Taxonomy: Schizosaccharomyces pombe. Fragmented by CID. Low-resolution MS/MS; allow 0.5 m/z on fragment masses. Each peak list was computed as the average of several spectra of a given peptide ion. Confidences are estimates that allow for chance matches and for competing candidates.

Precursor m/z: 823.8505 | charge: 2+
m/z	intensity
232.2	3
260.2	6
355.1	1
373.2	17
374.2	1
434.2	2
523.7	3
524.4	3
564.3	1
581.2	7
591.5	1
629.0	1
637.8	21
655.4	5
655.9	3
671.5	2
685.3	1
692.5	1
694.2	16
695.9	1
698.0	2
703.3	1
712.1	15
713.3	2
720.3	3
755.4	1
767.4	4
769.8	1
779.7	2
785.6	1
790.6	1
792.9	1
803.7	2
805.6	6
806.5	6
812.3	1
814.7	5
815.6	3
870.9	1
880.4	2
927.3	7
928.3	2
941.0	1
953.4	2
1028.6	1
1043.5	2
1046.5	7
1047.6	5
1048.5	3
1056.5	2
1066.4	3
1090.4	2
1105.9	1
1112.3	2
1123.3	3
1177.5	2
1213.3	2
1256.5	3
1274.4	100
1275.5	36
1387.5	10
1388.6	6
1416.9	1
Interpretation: C(+57.02)VLPSYC(+57.02)GEFSDGR 0.99
Mods: carbamidomethylation on C1 and carbamidomethylation on C7; Molecular formula: C69H103N19O24S2; Taxon: Schizosaccharomyces pombe; Residues whose order the peaks leave open: C1-V2, P4-S5, G8-E9, S11-R14
Peaks accounted for:
  260.2 b2
  373.2 b3
  374.2 b3 isotope
  581.2 y5
  637.8 y11^2
  694.2 y12^2
  720.3 b6
  767.4 y7
  927.3 y8
  928.3 y8 isotope
  1066.4 b9
  1090.4 y9
  1213.3 b10
  1256.5 y11-H2O
  1274.4 y11
  1275.5 y11 isotope
  1387.5 y12
  1388.6 y12 isotope